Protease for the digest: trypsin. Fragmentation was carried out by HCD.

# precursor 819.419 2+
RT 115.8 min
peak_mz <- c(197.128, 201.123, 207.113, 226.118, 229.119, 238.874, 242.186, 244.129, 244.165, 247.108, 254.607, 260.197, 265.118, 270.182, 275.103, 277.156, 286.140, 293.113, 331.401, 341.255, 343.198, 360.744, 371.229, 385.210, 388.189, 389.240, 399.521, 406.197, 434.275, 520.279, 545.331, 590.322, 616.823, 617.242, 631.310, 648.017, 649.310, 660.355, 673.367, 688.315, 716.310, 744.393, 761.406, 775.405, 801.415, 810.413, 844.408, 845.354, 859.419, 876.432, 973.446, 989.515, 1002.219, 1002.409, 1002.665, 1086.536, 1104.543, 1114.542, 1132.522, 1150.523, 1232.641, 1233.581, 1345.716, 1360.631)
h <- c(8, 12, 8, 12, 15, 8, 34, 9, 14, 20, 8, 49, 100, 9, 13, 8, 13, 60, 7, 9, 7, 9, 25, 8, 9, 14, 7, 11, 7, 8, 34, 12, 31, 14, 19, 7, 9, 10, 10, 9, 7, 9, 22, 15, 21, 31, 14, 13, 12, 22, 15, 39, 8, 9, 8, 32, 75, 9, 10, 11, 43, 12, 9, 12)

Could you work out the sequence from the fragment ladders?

The precursor sits at m/z 819.419 with charge 2+, so the neutral mass is 1636.823 Da.

Beginning at water plus a proton (19.018), read the y ions from the C-terminus:
y2 260.197: +241.179 = a gap, perhaps K + L/I
y3 389.240: +129.043 = E
y(n) 545.331: +156.091 = a gap, perhaps R, or G + V
y(n) 660.355: +115.024 = D
y(n) 761.406: +101.051 = T
y(n) 876.432: +115.026 = D
y(n) 989.515: +113.083 = L/I
y(n) 1104.543: +115.028 = D
y(n) 1232.641: +128.098 = K
y(n) 1345.716: +113.075 = L/I
From the last y ion to the whole peptide (MH+): 292.11 = a gap, perhaps E + Y

Reading from the N-terminal end, the b series starts at a proton (1.007):
b2 293.113: +292.106 = a gap, perhaps E + Y
b3 406.197: +113.084 = L/I
b(n) 1150.523: +744.326 = an unresolved gap

b 1150.523 plus y 545.331 differs from the neutral mass plus two protons by 57.02 = G
b 1150.523 plus y 389.240 differs from the neutral mass plus two protons by 99.08 = V

Partial sequence: {292.106}LKDLDTDGVE{241.179}. L is written for L/I.

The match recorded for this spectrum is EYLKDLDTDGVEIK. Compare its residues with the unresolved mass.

The gap of 292.106 is EY, calculated 292.106.
The gap of 241.179 is IK, calculated 241.179.
Calculated mass 1636.820 Da; observed 1636.823 Da.

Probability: 99%
Assigned peaks: {"internal DL-CO": 201.12, "internal DL": 229.12, "y2-H2O": 242.19, "internal KD": 244.13, "y2": 260.20, "a2": 265.12, "b2-H2O": 275.10, "internal YL": 277.16, "internal GVE": 286.14, "b2": 293.11, "y3-H2O": 371.23, "b3-H2O": 388.19, "y3": 389.24, "b3": 406.20, "internal YLKD": 520.28, "y5": 545.33, "y11(2+)": 616.82, "b5-H2O": 631.31, "y6": 660.36, "y12(2+)": 673.37, "b6-H2O": 744.39, "y7": 761.41, "prec-H2O(2+)": 810.41, "b7-H2O": 859.42, "y8": 876.43, "y9": 989.52, "y10-H2O": 1086.54, "y10": 1104.54, "b10-H2O": 1132.52, "b10": 1150.52, "y11": 1232.64, "y12": 1345.72, "b12-H2O": 1360.63}